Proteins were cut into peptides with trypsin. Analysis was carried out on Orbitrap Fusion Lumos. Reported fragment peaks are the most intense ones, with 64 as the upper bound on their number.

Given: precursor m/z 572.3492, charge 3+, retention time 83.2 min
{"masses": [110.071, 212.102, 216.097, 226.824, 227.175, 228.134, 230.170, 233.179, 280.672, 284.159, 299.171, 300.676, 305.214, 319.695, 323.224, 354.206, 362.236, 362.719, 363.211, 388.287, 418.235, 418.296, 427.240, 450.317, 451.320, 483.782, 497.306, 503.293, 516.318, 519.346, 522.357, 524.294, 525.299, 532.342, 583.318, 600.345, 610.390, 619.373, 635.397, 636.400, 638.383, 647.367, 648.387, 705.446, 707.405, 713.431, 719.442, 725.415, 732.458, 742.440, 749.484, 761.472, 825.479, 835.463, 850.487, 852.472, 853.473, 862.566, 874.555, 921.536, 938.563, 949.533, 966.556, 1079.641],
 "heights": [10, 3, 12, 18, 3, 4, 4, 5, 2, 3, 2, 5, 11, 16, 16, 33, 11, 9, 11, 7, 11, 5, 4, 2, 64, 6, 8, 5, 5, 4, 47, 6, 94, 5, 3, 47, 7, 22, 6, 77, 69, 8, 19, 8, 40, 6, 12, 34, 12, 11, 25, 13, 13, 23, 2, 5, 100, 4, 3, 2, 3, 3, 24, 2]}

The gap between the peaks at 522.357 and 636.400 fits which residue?
The interval measures 114.043 and matches asparagine (N), residue mass 114.043.

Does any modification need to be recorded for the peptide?
Yes, report a TMTpro tag on the N-terminus and a TMTpro tag on K10.

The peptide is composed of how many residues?
Its length is 10 residues.

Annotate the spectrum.
451.32 → y1+
522.36 → y2+
636.40 → y3+
749.48 → y4+
862.57 → y5+
362.24 → b1+
525.30 → b2+
638.38 → b3+
725.42 → b4+
853.47 → b5+
966.56 → b6+
1079.64 → b7+
619.37 → y3-NH3+
732.46 → y4-NH3+
707.41 → b4-H2O+
835.46 → b5-H2O+
949.53 → b6-NH3+
497.31 → a2+
610.39 → a3+
825.48 → a5+
938.56 → a6+
216.10 → internal SQ
227.18 → internal LL
228.13 → internal LN
299.17 → internal LNA
305.21 → intact tag

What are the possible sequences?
{"(+304.21)-GYLSQLLNAK(+304.21)": 0.99}

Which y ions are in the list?
y1, y2, y3, y4 and y5.

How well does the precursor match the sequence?
Referenced to the computed m/z of 572.3498, the error is -1.0 ppm.

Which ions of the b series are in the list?
b1, b2, b3, b4, b5, b6 and b7.